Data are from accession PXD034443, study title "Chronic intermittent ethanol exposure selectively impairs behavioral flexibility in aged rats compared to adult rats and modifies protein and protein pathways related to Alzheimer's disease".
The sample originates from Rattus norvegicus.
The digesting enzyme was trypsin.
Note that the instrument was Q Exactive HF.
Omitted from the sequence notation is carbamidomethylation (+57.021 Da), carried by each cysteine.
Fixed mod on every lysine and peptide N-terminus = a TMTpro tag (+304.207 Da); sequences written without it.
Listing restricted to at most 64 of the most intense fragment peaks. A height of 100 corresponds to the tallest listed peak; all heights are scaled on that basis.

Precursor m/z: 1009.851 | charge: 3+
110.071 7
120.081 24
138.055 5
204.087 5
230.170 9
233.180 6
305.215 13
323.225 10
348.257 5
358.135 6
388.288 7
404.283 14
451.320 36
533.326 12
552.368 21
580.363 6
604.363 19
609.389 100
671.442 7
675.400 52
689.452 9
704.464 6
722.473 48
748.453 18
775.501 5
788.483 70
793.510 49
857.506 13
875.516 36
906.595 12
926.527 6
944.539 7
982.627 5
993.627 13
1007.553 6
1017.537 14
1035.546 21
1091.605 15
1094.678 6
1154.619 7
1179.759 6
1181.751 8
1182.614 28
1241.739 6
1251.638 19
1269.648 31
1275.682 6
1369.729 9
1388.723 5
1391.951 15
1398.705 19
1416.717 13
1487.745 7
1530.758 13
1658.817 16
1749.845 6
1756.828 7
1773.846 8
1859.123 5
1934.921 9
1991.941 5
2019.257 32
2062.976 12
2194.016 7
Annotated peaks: 120.081 immonium F; 305.215 intact tag; 358.135 int(NQD); 404.283 b1; 451.320 y1; 533.326 b2; 552.368 y2; 604.363 b3; 609.389 y3; 675.400 b4; 704.464 y4-H2O; 722.473 y4; 775.501 y5-H2O; 788.483 b5; 793.510 y5; 857.506 b6-H2O; 875.516 b6; 906.595 y6; 993.627 y7; 1007.553 a7; 1017.537 b7-H2O; 1035.546 b7; 1094.678 y8; 1154.619 a8; 1182.614 b8; 1251.638 b9-H2O; 1269.648 b9; 1369.729 y10; 1388.723 a10; 1398.705 b10-H2O; 1416.717 b10; 1530.758 b11; 1658.817 b12; 1756.828 b13-NH3; 1773.846 b13
Leading candidate: VEAALSCFSFNQDCTSLAIGTK
Estimated confidence: very strong
Modified residues: only the fixed ones
Theoretical neutral mass: 3026.5338 Da
Stretches of unproven order: none